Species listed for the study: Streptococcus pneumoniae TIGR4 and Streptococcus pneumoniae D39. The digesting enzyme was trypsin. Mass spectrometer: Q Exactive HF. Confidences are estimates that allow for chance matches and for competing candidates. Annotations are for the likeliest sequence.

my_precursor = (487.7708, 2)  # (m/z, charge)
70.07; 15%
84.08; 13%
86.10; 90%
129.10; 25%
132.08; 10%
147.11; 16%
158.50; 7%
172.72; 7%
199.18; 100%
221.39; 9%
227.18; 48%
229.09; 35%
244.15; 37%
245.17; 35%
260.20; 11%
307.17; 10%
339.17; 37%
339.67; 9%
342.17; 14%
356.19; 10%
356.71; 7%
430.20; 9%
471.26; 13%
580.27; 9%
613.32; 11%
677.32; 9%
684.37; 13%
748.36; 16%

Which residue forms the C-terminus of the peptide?
The residue is lysine (K).

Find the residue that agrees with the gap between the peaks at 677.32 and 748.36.
Peak-to-peak difference 71.04; matches alanine (A), residue mass 71.04.

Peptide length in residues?
9 residues in total.

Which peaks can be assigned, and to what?
147.11 is y1 | 580.27 is y5 | 677.32 is y6 | 339.17 is y6^2+ | 748.36 is y7 | 227.18 is b2 | 613.32 is b6 | 129.10 is y1-18 | 307.17 is y6-64^2+ | 199.18 is a2 | 70.07 is immonium P | 84.08 is immonium K-17 | 86.10 is immonium L/I

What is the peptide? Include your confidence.
* LIAPAM[+15.9949]NTK	firm

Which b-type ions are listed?
b2 and b6.